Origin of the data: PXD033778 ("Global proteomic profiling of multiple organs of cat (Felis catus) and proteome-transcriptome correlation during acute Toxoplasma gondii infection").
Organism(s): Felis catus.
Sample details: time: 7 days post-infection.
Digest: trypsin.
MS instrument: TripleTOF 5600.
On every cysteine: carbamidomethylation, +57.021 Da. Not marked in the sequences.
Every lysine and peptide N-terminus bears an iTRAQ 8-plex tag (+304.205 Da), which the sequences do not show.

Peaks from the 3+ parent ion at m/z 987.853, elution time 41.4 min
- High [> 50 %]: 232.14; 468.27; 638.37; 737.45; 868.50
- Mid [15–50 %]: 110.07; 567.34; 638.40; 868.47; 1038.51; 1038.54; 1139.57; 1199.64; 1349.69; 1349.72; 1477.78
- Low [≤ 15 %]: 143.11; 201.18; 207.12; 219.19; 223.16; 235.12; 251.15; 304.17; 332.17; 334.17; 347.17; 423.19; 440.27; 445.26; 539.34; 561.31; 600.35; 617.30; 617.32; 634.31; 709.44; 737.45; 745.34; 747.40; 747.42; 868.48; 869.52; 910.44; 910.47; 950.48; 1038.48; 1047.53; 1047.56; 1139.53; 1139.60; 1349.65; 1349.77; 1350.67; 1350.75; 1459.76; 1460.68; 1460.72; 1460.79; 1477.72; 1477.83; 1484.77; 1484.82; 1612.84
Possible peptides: {"YVAVMPPHIGDQPLTGAYSVTLDGR": "firm"}
Modified residues: only the fixed ones | Elemental formula: C126[13C]7H209N34[15N]O39S | Theoretical neutral mass: 2960.5373 Da | Cleavages seen: 16 of 24 | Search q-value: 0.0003 | Source protein: NAD(P)-binding domain-containing protein (BLVRB, A0ABI8AMX9) | Species: Felis catus | Order not shown by the fragments: I9-D11, P13-L14, G16-A17, S19-V20, T21-L22, G24-R25
Annotation: 737.45: b4 | 868.50: b5 | 638.37: b3 | 232.14: y2 | 468.27: b1 | 1349.72: y13 | 567.34: b2 | 1477.78: y14 | 1139.57: y11 | 1038.51: y10 | 1199.64: b8 | 1038.54: y20-H2O^2+ | 110.07: imm H | 1460.72: y14-NH3 | 617.30: int(PPHIGD) | 440.27: a1 | 235.12: int(PH) | 1484.77: b11 | 332.17: int(PPH) | 207.12: int(PH-CO) | 1047.53: y20^2+ | 561.31: y5 | 1459.76: y14-H2O | 1612.84: b12 | 910.47: y8 | 747.40: y7 | 539.34: a2 | 950.48: y18^2+ | 347.17: y3